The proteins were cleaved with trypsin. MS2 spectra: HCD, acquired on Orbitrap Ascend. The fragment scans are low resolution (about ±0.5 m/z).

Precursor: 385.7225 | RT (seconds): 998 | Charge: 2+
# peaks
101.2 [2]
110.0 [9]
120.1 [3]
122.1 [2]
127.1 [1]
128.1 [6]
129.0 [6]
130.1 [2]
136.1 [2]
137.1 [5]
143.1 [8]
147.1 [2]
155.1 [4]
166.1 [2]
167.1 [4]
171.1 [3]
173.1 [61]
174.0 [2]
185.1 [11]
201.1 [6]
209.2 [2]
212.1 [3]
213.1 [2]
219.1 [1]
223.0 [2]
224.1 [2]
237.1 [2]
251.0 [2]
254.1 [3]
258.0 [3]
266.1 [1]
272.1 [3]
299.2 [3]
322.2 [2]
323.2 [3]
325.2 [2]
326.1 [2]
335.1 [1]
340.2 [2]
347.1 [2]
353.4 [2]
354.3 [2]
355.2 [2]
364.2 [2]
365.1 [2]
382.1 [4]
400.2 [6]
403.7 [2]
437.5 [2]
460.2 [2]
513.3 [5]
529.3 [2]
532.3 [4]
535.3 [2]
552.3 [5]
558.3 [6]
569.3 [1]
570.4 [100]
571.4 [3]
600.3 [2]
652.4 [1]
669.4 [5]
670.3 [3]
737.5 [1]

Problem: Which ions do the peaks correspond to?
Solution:
185.1: y1
272.1: y2
400.2: y3
513.3: y4
570.4: y5
669.4: y6
201.1: b2
167.1: y1-H2O
254.1: y2-H2O
382.1: y3-H2O
552.3: y5-H2O
173.1: a2
558.3: a6
571.4: y5 isotope
670.3: y6 isotope

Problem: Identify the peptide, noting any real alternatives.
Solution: {"TVGLQSR[Label:13C(6)15N(4)]": "99%"}

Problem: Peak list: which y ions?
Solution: y1, y2, y3, y4, y5 and y6.

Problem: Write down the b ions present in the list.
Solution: b2.